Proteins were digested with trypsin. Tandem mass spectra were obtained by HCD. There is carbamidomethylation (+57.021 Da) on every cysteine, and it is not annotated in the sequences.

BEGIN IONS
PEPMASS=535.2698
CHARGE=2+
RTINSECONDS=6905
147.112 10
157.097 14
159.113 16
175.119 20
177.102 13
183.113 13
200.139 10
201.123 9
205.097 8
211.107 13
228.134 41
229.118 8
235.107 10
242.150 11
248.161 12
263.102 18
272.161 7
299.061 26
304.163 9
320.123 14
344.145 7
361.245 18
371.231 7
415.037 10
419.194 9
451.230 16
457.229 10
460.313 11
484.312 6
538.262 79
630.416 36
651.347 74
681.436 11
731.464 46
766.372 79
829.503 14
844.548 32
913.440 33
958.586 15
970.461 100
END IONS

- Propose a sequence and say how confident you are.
  VGFDLSFER (very strong)

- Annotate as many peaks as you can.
  157.097 b2, 175.119 y1, 177.102 GF-CO internal, 183.113 LS-H2O internal, 201.123 LS internal, 205.097 GF internal, 229.118 DL internal, 235.107 SF internal, 263.102 FD internal, 304.163 b3, 320.123 GFD internal, 419.194 b4, 451.230 y3, 457.229 y7²⁺, 538.262 y4, 651.347 y5, 766.372 b7, 913.440 y7, 970.461 y8

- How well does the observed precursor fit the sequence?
  The calculated m/z equals 535.2693; accordingly, the error equals +1.0 ppm.

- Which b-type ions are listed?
  b2, b3, b4 and b7.

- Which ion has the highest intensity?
  m/z 970.461, ion y8, the last 8 residues (GFDLSFER), charge 1+.